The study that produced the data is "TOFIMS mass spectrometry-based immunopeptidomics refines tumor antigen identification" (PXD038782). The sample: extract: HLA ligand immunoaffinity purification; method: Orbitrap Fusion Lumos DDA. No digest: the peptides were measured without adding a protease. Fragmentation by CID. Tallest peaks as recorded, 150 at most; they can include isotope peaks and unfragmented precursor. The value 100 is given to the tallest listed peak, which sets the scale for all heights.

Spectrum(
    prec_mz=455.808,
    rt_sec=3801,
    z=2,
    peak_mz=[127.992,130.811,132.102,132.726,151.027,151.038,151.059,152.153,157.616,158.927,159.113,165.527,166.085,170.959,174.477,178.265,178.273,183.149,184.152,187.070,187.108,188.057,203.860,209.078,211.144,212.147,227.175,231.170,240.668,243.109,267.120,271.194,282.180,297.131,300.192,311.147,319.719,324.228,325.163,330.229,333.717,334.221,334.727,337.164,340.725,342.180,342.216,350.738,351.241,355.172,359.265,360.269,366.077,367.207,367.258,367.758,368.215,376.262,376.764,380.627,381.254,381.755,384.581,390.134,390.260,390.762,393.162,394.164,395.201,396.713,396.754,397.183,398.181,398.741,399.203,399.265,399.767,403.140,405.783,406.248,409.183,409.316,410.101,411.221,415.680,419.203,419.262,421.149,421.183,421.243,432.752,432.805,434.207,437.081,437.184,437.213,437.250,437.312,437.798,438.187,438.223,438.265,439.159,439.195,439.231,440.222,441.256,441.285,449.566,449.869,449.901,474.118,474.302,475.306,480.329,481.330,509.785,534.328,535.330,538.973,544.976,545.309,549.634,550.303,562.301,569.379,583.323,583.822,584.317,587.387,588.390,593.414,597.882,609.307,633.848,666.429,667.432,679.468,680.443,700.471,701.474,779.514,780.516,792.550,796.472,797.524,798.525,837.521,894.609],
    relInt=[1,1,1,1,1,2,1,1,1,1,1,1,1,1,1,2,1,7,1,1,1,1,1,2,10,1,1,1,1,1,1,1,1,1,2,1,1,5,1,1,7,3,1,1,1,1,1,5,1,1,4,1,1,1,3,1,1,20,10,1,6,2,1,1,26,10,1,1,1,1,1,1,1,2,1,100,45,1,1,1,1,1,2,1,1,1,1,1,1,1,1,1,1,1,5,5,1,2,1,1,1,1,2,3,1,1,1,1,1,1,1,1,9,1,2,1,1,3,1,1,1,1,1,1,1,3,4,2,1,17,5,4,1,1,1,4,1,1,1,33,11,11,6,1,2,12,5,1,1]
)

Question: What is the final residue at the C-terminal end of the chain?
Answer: L/I, leucine or isoleucine.

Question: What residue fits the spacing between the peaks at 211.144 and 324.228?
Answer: Observed difference: 113.084. Matching residue: leucine or isoleucine (L/I). Residue mass: 113.084.

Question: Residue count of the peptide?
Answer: The peptide is 8 residues long.

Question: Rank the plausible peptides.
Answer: LPLLRSVL
Confidence: 98%

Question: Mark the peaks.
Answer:
y1 132.102
int. SV-28 159.113
a2 183.149
a2 M+1 184.152
int. SV 187.108
b2 211.144
b2 M+1 212.147
int. LL 227.175
y2 231.170
y3-18 300.192
b3 324.228
b6^2 340.725
y6^2 350.738
y6^2 M+1 351.241
b7-18^2 381.254
b7-18^2 M+1 381.755
b7^2 390.260
b7^2 M+1 390.762
y7^2 399.265
y7^2 M+1 399.767
a4 409.316
b4 437.312
y4 474.302
y4 M+1 475.306
int. PLLR 480.329
int. PLLR M+1 481.330
y5-18 569.379
y5 587.387
y5 M+1 588.390
b5 593.414
int. PLLRSV 666.429
int. PLLRSV M+1 667.432
b6 680.443
y6 700.471
y6 M+1 701.474
b7 779.514
b7 M+1 780.516
y7 797.524
y7 M+1 798.525

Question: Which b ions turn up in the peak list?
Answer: b2, b3, b4, b5, b6 and b7.

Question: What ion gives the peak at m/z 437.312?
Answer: That's b4 at m/z 437.312, in other words the first 4 residues (LPLL), charge 1+.